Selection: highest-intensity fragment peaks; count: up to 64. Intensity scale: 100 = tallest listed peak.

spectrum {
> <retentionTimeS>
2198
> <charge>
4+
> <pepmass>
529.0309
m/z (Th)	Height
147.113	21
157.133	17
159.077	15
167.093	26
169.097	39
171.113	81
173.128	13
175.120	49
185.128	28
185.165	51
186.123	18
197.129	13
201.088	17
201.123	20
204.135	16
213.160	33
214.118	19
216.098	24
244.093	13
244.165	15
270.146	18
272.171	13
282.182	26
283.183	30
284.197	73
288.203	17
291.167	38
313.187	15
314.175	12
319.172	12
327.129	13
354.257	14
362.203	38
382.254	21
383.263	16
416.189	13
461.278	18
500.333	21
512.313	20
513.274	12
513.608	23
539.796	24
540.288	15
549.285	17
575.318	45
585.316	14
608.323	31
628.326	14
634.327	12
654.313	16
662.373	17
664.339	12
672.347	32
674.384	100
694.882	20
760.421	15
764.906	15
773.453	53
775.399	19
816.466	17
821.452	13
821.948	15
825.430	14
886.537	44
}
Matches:
#1 VNEELK[+57.0215]QHFRPEFLNR, probability 40%
Interpreted peaks:
- y1, 175.120
- y6, 775.399
- y8^2+, 539.796
- y9^2+, 608.323
- y10^2+, 672.347
- y11^2+, 764.906
- y12^2+, 821.452
- b2, 214.118
- a2, 186.123
- y12^2+ iso1, 821.948

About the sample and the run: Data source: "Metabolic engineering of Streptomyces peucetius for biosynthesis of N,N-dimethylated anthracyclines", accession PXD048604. Sample: Streptomyces peucetius subsp. caesius. Proteolytic enzyme: trypsin. Acquired on Q Exactive HF with HCD.